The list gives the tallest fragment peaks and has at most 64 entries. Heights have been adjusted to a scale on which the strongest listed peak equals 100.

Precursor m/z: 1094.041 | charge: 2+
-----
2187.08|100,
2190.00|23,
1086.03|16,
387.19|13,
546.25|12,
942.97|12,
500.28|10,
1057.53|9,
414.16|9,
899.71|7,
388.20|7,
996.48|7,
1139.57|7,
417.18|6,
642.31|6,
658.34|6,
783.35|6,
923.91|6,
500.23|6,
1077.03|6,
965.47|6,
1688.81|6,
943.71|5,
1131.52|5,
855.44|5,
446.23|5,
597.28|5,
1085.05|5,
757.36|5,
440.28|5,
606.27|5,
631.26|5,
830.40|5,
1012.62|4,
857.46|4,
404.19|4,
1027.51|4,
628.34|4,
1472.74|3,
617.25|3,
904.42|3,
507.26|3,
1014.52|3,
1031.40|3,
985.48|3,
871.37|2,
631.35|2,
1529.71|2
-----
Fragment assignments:
387.19 y3
500.28 y4
628.34 y6
1472.74 y14
942.97 y18++
658.34 b6
830.40 b8
1139.57 y11-H2O
414.16 b4-H2O
1085.05 precursor-H2O++
2187.08 precursor
Peptide candidates:
1. QSSEIIGDSITAEDIGALPDR 90%
Modifications: none
Elemental formula: C91H151N25O37
Calculated monoisotopic mass: 2186.0703 Da
Share of listed intensity explained: 45%
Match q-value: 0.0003
Protein match: TonB-dependent receptor (CCNA_02895, A0A0H3CBQ7)
Protein positions: 70-90
Protein's organism: Caulobacter vibrioides
Observed mass: 2186.067 Da

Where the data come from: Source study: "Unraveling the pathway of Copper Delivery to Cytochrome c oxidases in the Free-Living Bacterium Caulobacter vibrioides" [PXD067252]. Origin (species): Caulobacter vibrioides NA1000. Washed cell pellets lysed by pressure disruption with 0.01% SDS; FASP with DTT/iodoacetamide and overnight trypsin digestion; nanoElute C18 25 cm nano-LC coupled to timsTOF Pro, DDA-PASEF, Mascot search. Enzymatic digestion was performed using trypsin. MS/MS acquired on timsTOF Pro.